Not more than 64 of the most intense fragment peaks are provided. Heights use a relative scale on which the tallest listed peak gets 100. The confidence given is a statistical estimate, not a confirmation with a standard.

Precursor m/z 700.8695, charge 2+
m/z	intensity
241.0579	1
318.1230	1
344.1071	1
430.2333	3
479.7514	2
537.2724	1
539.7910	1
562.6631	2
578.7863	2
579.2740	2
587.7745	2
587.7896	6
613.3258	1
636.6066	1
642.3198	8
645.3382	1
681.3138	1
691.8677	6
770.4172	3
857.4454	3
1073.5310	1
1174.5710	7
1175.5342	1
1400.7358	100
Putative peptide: IITDTSKPDGTPR
Estimated confidence: 0.99
Molecular formula: C59H101N17O22
Calculated mass: 1399.7307 Da
Matched intensity: 90%
Bond coverage: 6 of 12
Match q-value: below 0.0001
Peak identities: 479.7514 y_9^2+, 537.2724 y_10^2+, 578.7863 y_11-18^2+, 579.2740 y_11-17^2+, 587.7896 y_11^2+, 613.3258 b_6-18, 642.3198 y_6, 691.8677 precursor-18^2+, 770.4172 y_7, 857.4454 y_8, 1073.5310 y_10, 1174.5710 y_11, 1400.7358 precursor

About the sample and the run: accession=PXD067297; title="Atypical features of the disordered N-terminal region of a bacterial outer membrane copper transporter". The analysed material came from Caulobacter vibrioides NA1000. Periplasmic/OM extraction with Zwittergent, FASP digestion with trypsin or trypsin/Glu-C, nanoElute C18 column, timsTOF Pro PASEF, Mascot search. Sample conditions: strain: NA1000; medium: PYE. Digestion protease: trypsin. Instrument for these spectra: timsTOF Pro.